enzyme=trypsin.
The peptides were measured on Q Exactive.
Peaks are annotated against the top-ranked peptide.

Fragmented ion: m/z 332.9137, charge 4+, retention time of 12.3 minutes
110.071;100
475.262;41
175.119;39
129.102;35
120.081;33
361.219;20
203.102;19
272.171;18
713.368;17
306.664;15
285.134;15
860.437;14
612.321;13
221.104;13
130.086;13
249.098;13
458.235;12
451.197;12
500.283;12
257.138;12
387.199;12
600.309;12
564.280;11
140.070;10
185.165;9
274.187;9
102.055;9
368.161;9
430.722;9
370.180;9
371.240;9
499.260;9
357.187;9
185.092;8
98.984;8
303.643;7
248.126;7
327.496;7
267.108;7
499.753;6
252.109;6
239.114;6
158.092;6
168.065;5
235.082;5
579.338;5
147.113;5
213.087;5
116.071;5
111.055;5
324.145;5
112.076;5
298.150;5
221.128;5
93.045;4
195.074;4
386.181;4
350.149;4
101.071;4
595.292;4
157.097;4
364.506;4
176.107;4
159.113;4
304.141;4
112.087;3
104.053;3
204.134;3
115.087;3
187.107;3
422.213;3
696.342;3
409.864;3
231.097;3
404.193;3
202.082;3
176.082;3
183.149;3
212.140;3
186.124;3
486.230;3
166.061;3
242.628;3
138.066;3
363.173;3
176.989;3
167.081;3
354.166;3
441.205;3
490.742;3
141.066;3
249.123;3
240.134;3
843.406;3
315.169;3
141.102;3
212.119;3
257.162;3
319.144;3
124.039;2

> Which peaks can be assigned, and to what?
- 175.119: y1
- 274.187: y2
- 361.219: y3
- 475.262: y4
- 612.321: y5
- 306.664: y5++
- 713.368: y6
- 357.187: y6++
- 860.437: y7
- 430.722: y7++
- 409.864: y10+++
- 203.102: b2
- 158.092: y1-NH3
- 257.162: y2-NH3
- 458.235: y4-NH3
- 595.292: y5-NH3
- 298.150: y5-NH3++
- 696.342: y6-NH3
- 843.406: y7-NH3
- 422.213: y7-NH3++
- 490.742: y8-NH3++
- 185.092: b2-H2O
- 451.197: b4-H2O
- 159.113: int. SV-CO
- 187.107: int. SV
- 202.082: int. NS
- 213.087: int. TE-H2O
- 221.104: int. TH-H2O
- 221.128: int. FT-CO
- 231.097: int. TE
- 239.114: int. TH
- 249.098: int. EH-H2O
- 249.123: int. FT
- 252.109: int. HN
- 257.138: int. HF-CO
- 267.108: int. EH
- 285.134: int. HF
- 386.181: int. HFT
- 102.055: imm. E
- 110.071: imm. H
- 112.087: imm. R-NH3
- 120.081: imm. F

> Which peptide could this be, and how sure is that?
TTEHFTHNSVR
P(correct): 99%

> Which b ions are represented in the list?
b2.

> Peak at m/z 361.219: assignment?
That peak, m/z 361.219, is y3: the last 3 residues (SVR), charge 1+.